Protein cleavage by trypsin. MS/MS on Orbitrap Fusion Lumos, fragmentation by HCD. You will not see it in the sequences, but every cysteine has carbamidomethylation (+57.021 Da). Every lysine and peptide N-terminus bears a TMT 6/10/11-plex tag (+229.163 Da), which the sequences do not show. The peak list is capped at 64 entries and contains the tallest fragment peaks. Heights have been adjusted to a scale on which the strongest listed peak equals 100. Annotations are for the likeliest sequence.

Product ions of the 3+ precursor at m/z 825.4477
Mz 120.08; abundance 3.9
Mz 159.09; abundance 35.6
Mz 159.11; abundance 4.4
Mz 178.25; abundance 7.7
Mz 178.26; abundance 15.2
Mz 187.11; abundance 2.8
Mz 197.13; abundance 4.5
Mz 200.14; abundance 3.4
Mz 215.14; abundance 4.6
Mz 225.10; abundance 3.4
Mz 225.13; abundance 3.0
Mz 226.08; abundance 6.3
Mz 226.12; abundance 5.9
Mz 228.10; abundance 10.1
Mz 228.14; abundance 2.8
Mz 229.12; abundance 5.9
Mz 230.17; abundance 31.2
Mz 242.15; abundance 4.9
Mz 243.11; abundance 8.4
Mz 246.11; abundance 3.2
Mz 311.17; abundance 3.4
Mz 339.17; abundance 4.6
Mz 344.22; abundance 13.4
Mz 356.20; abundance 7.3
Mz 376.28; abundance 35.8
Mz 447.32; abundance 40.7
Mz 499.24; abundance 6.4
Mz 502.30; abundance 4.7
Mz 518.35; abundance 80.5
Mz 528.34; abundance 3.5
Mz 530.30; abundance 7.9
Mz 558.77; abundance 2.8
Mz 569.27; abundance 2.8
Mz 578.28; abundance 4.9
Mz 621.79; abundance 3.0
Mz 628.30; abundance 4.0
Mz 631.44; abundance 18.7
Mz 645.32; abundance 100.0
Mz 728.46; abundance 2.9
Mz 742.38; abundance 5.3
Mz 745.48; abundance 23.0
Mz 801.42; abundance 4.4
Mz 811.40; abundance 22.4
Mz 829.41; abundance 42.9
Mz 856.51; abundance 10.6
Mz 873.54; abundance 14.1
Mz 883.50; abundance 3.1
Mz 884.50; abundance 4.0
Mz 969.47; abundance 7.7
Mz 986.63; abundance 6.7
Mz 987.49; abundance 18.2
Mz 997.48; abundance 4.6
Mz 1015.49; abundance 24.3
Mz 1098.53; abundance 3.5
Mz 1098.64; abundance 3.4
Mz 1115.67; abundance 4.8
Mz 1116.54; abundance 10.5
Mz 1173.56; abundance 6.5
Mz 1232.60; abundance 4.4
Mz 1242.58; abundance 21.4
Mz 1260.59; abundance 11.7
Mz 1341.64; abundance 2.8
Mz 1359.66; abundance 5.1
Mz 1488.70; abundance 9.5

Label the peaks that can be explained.
645.32 b3+ | 518.35 y3+ | 829.41 b5+ | 447.32 y2+ | 376.28 y1+ | 159.09 W immonium | 230.17 whole tag | 1015.49 b6+ | 745.48 y5+ | 811.40 b5-H2O+ | 1242.58 b9-H2O+ | 631.44 y4+ | 987.49 a6+ | 873.54 y6+ | 344.22 b1+ | 1260.59 b9+ | 856.51 y6-NH3+ | 1116.54 b7+ | 228.10 internal TGS-H2O | 1488.70 b11+ | 243.11 internal QN | 530.30 b2+ | 356.20 internal IQN | 986.63 y7+ | 1173.56 b8+ | 229.12 internal VE | 742.38 b4+ | 1359.66 b10+ | 242.15 internal IQ | 1115.67 y8+ | 502.30 a2+ | 997.48 b6-H2O+ | 1232.60 a9+ | 159.11 internal SV-CO | 801.42 a5+ | 628.30 b3-NH3+ | 1098.53 b7-H2O+ | 1098.64 y8-NH3+ | 200.14 internal NI-CO | 246.11 internal TGS | 728.46 y5-NH3+ | 187.11 internal SV | 228.14 internal NI | 1341.64 b10-H2O+

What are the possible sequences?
{"NWDPSWTGSVEIQNIAAK": "firm, 99%"}

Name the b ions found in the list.
b1, b2, b3, b4, b5, b6, b7, b8, b9, b10 and b11.